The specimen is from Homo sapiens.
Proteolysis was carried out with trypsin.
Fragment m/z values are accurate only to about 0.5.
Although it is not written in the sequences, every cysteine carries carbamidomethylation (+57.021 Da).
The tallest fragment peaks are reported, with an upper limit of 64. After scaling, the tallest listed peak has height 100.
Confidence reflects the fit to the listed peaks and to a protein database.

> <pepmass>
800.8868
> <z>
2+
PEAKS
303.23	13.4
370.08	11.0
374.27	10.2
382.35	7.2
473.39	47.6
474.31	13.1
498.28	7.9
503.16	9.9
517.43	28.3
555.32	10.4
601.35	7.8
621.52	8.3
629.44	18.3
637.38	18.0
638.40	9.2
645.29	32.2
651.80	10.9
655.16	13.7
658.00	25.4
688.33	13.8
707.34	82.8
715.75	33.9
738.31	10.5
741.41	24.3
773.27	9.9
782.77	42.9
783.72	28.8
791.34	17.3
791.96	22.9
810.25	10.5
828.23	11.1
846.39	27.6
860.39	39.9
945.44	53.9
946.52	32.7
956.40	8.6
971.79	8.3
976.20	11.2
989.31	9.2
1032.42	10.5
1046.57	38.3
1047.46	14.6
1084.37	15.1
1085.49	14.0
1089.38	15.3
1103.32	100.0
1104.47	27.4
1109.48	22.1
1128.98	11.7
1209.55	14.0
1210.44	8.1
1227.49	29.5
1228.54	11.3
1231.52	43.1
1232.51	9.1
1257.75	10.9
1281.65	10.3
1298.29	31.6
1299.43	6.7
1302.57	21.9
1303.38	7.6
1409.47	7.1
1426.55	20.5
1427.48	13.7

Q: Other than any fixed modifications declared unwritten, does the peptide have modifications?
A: Yes. What should be reported: methylation on E12.

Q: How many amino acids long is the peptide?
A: It has 15 residues.

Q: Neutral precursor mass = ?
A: 1599.759 Da [(m/z − 1.00728) × 2].

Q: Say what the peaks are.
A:
- y2 +QR, 303.23
- y3 +A, 374.27
- y4 +E(me), 517.43
- y5 +Q, 645.29
- y6 +Q, 773.27
- y7 +S, 860.39
- y8 +E, 989.31
- y9 +G, 1046.57
- y10 +G, 1103.32
- y11 +Q, 1231.52
- y12 +A, 1302.57
- y12^2, 651.80
- y13^2 +Q, 715.75
- b4, 370.08
- b5 +Q, 498.28
- b6 +G, 555.32
- b8 +GE, 741.41
- b9 +S, 828.23
- b10 +Q, 956.40
- b11 +Q, 1084.37
- b12 +E(me), 1227.49
- b14 +AQ, 1426.55
- b9-H2O, 810.25
- b12-H2O, 1209.55
- b13-NH3, 1281.65
- b14-NH3, 1409.47
- prec-H2O^2, 791.96
- y9 13C, 1047.46
- y10 13C, 1104.47
- b12-H2O 13C, 1210.44
- b12 13C, 1228.54
- y11 13C, 1232.51
- y12 13C, 1303.38
- b14 13C, 1427.48

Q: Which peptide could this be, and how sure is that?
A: AVQAQGGESQQE(me)AQR - highly likely